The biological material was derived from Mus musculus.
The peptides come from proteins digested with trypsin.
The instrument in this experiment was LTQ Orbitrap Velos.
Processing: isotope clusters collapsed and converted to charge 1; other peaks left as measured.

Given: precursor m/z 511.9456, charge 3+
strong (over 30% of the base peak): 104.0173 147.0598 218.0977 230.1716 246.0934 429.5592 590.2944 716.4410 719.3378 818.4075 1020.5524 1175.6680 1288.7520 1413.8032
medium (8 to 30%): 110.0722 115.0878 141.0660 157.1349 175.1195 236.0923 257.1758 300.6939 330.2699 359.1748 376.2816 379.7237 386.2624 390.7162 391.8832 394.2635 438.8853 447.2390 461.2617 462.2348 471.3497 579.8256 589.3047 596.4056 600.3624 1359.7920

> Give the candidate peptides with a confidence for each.
C[Propionamide]AIK[TMT6plex]VEQSAER, probability 0.99

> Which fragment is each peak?
175.12  y(1)
462.23  y(4)
590.29  y(5)
719.34  y(6)
818.41  y(7)
1175.67  y(8)
1288.75  y(9)
1359.79  y(10)
246.09  b(2)
359.17  b(3)
716.44  b(4)
579.83  y(8)-NH3(2+)
147.06  a(1)
218.10  a(2)
471.35  int IK[TMT6plex]
230.17  tag ion

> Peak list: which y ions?
y1, y4, y5, y6, y7, y8, y9 and y10.

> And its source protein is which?
AP-1 complex subunit beta-1 (Ap1b1, O35643), residues 380 to 390; the same sequence is also encoded elsewhere (other genes: 1).

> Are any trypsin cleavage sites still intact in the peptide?
1, namely after K4.